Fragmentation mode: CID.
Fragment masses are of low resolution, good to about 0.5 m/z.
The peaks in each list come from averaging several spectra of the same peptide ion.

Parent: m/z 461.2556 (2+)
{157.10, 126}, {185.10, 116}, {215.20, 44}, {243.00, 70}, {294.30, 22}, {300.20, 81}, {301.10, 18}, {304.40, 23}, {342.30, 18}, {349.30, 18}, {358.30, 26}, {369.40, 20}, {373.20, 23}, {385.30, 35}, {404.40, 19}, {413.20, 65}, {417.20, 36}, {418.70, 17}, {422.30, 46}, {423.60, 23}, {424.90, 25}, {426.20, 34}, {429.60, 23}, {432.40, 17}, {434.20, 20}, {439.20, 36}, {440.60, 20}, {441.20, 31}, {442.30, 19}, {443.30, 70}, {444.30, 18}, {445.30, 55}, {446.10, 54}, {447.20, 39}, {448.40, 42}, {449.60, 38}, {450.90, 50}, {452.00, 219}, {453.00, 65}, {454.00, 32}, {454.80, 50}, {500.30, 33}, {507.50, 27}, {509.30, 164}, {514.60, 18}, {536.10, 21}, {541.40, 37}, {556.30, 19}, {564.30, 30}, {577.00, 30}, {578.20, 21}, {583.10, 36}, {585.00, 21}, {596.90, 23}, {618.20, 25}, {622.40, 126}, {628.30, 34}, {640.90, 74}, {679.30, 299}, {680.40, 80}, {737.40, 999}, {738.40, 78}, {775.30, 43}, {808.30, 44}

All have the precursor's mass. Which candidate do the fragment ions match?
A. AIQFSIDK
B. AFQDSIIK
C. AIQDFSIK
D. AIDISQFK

Answer: D
Matches (b and y ions) = 5 for A, 3 for B, 5 for C and 13 for D.

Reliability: near certain
Fragment assignments:
- 157.10: a2+
- 185.10: b2+
- 294.30: y2+
- 300.20: b3+
- 385.30: a4+
- 413.20: b4+
- 422.30: y3+
- 452.00: prec-H2O++
- 500.30: b5+
- 509.30: y4+
- 622.40: y5+
- 628.30: b6+
- 737.40: y6+
- 738.40: y6+ iso1